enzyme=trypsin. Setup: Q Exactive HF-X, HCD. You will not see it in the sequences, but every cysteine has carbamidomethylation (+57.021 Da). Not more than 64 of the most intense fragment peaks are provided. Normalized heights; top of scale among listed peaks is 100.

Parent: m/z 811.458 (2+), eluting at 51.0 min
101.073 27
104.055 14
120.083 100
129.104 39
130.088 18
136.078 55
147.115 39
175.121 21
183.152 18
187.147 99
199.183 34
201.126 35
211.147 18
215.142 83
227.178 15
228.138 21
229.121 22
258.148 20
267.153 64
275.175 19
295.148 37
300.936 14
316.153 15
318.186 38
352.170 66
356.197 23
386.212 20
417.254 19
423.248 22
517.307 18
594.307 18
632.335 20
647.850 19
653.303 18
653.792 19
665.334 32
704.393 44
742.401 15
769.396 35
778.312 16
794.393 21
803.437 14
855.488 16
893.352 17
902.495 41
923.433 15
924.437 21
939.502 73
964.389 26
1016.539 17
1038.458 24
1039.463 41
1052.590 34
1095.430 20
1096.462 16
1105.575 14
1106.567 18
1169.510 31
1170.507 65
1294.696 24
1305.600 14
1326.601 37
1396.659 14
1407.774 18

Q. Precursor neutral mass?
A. 1620.901 Da; that is (m/z − 1.00728) times 2.

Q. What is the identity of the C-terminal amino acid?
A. K = lysine.

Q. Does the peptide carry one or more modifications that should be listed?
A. Modifications to report: none.

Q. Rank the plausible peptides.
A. {"TILNQLGIHDLEQK": "99%"}

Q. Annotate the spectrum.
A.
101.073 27 immonium Q
104.055 14 ?
120.083 100 ?
129.104 39 y1-18
130.088 18 y1-17
136.078 55 ?
147.115 39 y1
175.121 21 ?
183.152 18 ?
187.147 99 a2
199.183 34 ?
201.126 35 ?
211.147 18 ?
215.142 83 b2
227.178 15 ?
228.138 21 ?
229.121 22 ?
258.148 20 y2-17
267.153 64 ?
275.175 19 y2
295.148 37 ?
300.936 14 ?
316.153 15 ?
318.186 38 ?
352.170 66 ?
356.197 23 internal-LNQ
386.212 20 y3-18
417.254 19 ?
423.248 22 ?
517.307 18 y4
594.307 18 ?
632.335 20 y5
647.850 19 y11(2+)
653.303 18 ?
653.792 19 ?
665.334 32 ?
704.393 44 y12(2+)
742.401 15 ?
769.396 35 y6
778.312 16 ?
794.393 21 ?
803.437 14 ?
855.488 16 ?
893.352 17 ?
902.495 41 ?
923.433 15 ?
924.437 21 ?
939.502 73 y8
964.389 26 ?
1016.539 17 ?
1038.458 24 ?
1039.463 41 ?
1052.590 34 y9
1095.430 20 ?
1096.462 16 ?
1105.575 14 ?
1106.567 18 ?
1169.510 31 ?
1170.507 65 ?
1294.696 24 y11
1305.600 14 ?
1326.601 37 ?
1396.659 14 ?
1407.774 18 y12
Likely also present: FFGVMDEEAGQAYR (2+, m/z 810.37): y1 175.121, b2 295.148, b3 352.170, y5 594.307, y7 794.393, y8 923.433, y9 1038.458, y10 1169.510